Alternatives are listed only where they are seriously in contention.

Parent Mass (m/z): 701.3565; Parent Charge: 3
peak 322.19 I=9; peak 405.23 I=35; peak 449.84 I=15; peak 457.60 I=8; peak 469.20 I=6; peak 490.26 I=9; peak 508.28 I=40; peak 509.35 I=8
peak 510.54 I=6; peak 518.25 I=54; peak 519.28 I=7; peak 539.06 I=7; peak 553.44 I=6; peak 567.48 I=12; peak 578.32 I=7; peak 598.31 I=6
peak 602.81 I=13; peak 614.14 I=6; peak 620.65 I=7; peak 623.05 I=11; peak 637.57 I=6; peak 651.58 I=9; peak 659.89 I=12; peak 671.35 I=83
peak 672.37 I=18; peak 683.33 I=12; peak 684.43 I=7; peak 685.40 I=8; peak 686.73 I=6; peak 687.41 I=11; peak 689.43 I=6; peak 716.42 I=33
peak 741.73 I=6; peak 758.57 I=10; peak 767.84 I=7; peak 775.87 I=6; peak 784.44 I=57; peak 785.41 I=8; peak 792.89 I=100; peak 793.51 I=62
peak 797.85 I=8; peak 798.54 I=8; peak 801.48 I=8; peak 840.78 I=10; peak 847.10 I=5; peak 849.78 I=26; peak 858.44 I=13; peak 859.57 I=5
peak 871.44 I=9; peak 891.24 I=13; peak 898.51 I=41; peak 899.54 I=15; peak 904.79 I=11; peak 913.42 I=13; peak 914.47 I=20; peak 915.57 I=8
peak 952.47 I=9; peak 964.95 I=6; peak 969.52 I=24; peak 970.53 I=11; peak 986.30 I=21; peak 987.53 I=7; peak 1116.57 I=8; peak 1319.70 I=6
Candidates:
1) LYQLPDQQFANLYWFR: 75%
2) IYQLPDQQFANLYWFR: 25%
Neutral mass: 2101.048 Da
Peak assignments (first sequence): 322.19 is y2; 508.28 is y3; 671.35 is y4; 784.44 is y5; 898.51 is y6; 449.84 is y6^2+; 969.52 is y7; 1116.57 is y8; 623.05 is y9^2+; 686.73 is y10^2+; 792.89 is y12^2+; 849.78 is y13^2+; 913.42 is y14^2+; 405.23 is b3; 518.25 is b4; 858.44 is b7; 567.48 is b9^2+; 602.81 is b10^2+; 659.89 is b11^2+; 716.42 is b12^2+; 797.85 is b13^2+; 891.24 is b14^2+; 490.26 is y3-H2O; 952.47 is y7-NH3; 598.31 is b5-NH3; 509.35 is y3 iso1; 519.28 is b4 iso1; 672.37 is y4 iso1; 785.41 is y5 iso1; 859.57 is b7 iso1; 899.54 is y6 iso1; 970.53 is y7 iso1

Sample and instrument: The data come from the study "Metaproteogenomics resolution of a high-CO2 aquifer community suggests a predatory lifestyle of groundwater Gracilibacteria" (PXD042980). Experimental condition: organism: groundwater microbial community; material: filtered groundwater biomass; setting: high-CO2 cold-water geyser groundwater; extract: SDS protein extract, in-gel tryptic digest. Digestion protease: trypsin. Run on LTQ Orbitrap Elite, fragmented with CID. The fragment scans are low resolution (about ±0.5 m/z).